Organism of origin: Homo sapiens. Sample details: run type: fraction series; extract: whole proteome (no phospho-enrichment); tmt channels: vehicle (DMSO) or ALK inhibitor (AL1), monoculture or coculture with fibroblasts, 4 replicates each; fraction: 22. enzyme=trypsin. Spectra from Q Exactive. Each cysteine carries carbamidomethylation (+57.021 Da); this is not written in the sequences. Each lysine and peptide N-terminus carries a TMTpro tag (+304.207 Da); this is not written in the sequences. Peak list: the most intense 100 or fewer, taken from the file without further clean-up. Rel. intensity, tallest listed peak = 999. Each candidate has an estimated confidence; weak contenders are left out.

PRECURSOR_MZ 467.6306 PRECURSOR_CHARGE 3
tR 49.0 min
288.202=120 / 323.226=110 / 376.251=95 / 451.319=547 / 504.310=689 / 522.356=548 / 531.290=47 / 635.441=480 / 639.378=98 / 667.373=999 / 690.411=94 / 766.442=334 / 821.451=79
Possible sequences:
- AQYVLAK - confident, 99%
Modified residues: only the fixed ones | Theoretical neutral mass: 1399.8684 Da | Share of listed intensity explained: 89% | Cleavages seen: 6 of 6 | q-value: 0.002 | Source protein: THUMP domain-containing protein 1 (THUMPD1, Q9NXG2) | Protein positions: 20-26 | Protein's organism: Homo sapiens | Precursor neutral mass: 1399.870 Da
Interpreted peaks: [(451.319, "y1 +K"), (522.356, "y2 +A"), (635.441, "y3 +L"), (376.251, "b1 +A"), (504.310, "b2 +Q"), (667.373, "b3 +Y"), (766.442, "b4 +V"), (639.378, "a3")]